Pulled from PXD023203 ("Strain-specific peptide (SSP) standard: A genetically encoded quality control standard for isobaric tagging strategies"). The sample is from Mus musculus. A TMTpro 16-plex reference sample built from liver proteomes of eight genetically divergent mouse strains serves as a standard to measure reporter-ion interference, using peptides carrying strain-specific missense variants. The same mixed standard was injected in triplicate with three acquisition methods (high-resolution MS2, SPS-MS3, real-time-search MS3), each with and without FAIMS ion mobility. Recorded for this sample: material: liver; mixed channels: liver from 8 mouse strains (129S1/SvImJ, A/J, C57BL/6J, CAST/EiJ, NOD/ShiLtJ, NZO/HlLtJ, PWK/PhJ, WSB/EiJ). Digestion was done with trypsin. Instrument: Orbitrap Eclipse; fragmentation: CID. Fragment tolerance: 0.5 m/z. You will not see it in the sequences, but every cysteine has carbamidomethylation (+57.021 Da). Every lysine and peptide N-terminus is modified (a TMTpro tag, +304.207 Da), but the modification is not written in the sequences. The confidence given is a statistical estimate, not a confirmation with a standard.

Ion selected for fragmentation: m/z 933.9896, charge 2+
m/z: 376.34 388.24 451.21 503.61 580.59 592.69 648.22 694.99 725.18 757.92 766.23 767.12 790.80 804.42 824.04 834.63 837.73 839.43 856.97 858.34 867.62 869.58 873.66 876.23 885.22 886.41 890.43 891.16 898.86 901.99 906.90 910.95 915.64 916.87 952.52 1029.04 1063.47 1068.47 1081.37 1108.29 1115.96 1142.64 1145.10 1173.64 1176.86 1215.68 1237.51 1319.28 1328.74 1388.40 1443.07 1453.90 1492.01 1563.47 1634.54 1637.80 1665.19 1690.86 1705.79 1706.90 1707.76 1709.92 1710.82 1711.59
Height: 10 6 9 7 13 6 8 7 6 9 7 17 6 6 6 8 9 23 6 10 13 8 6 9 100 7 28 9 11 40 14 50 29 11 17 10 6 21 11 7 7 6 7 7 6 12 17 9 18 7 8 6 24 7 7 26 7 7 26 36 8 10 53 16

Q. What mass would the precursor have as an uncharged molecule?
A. Subtract 1.00728 from the m/z and multiply the result by 2: 1865.965 Da.

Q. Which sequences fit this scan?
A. AYGENIGYS[Formyl]EK (high)

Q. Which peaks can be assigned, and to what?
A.
376.34,b1
451.21,y1
580.59,y2
839.43,b5
858.34,y4
915.64,y5
952.52,b6
1142.64,y7
1328.74,y9
1492.01,y10

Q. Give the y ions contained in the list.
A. y1, y2, y4, y5, y7, y9 and y10.

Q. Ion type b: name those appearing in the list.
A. b1, b5 and b6.